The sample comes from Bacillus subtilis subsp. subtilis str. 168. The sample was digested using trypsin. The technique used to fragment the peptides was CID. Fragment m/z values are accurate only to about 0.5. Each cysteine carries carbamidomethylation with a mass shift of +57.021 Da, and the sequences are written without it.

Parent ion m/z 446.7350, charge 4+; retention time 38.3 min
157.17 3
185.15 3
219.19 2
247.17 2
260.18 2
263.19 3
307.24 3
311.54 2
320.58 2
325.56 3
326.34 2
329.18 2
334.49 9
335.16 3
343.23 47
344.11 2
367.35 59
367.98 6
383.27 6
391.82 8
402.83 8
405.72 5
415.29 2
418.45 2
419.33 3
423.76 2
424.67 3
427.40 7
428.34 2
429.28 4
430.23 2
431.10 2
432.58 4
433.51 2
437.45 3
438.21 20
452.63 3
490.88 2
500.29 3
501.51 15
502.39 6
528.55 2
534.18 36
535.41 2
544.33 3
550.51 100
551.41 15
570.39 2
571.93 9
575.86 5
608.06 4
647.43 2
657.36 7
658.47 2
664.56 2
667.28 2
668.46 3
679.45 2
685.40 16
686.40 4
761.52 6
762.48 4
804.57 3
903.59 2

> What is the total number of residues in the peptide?
15 amino acid residues.

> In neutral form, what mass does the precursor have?
1782.911 Da = 4 × (m/z − 1.00728).

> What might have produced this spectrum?
AIRDNDPVVFLEHMK - almost certain, 99%

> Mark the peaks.
544.33: y4
657.36: y5
804.57: y6
402.83: y6++
501.51: y8++
550.51: y9++
367.35: y9+++
608.06: y10++
534.18: y13+++
571.93: y14+++
185.15: b2
570.39: b5
343.23: b6++
391.82: b7++
438.21: b4-H2O
667.28: b6-H2O
157.17: a2
685.40: b6 or b12++
658.47: y5 13C

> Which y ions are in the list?
y4, y5, y6, y8, y9, y10, y13 and y14.